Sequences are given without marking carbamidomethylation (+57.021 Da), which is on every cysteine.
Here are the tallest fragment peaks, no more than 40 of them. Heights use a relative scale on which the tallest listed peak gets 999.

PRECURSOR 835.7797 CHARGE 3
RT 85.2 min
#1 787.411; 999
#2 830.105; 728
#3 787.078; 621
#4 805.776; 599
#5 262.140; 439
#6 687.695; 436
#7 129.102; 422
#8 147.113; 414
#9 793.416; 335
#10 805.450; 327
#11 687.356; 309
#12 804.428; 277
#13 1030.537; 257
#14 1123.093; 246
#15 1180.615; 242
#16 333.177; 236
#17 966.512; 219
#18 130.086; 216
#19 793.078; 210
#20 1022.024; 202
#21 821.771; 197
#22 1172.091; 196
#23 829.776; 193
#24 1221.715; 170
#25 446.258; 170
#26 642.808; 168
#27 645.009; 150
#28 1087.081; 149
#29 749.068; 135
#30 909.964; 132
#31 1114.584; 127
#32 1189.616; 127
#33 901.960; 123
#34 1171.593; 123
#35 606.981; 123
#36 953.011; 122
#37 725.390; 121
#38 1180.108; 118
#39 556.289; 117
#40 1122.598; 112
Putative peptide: VMCFYRRRDLPNPLIQLADK
Confidence: 0.90
Monoisotopic mass: 2504.3144 Da | Mass error: +1.1 ppm | Backbone bonds with an ion: 7 of 19 | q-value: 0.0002 | Observed mass: 2504.317 Da
Identified fragments:
#1 787.411; 999 <unassigned>
#2 830.105; 728 <precursor-NH3+++>
#3 787.078; 621 <unassigned>
#4 805.776; 599 <unassigned>
#5 262.140; 439 <y2>
#6 687.695; 436 <unassigned>
#7 129.102; 422 <y1-H2O>
#8 147.113; 414 <y1>
#9 793.416; 335 <unassigned>
#10 805.450; 327 <unassigned>
#11 687.356; 309 <unassigned>
#12 804.428; 277 <unassigned>
#13 1030.537; 257 <b16++>
#14 1123.093; 246 <b18++ isotope>
#15 1180.615; 242 <b19++ isotope>
#16 333.177; 236 <y3>
#17 966.512; 219 <b15++>
#18 130.086; 216 <y1-NH3>
#19 793.078; 210 <unassigned>
#20 1022.024; 202 <b16-NH3++>
#21 821.771; 197 <unassigned>
#22 1172.091; 196 <b19-NH3++ isotope>
#23 829.776; 193 <precursor-H2O+++>
#24 1221.715; 170 <y11>
#25 446.258; 170 <y4>
#26 642.808; 168 <b9++>
#27 645.009; 150 <unassigned>
#28 1087.081; 149 <b17++>
#29 749.068; 135 <unassigned>
#30 909.964; 132 <b14++>
#31 1114.584; 127 <unassigned>
#32 1189.616; 127 <unassigned>
#33 901.960; 123 <unassigned>
#34 1171.593; 123 <b19-NH3++>
#35 606.981; 123 <unassigned>
#36 953.011; 122 <unassigned>
#37 725.390; 121 <unassigned>
#38 1180.108; 118 <b19++>
#39 556.289; 117 <unassigned>
#40 1122.598; 112 <b18++>

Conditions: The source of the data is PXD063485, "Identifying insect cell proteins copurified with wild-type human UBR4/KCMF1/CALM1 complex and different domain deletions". Taxonomy: Trichoplusia ni. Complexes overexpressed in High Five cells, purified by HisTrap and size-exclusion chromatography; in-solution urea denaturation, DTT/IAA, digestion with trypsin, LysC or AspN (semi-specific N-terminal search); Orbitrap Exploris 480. Conditions of this sample: strain: High Five cells; material: purified recombinant human UBR4/KCMF1/CALM1 complex with copurified insect proteins; extract: HisTrap affinity and size-exclusion purification. For digestion, trypsin was used. Which instrument and fragmentation? Orbitrap Exploris 480 and HCD.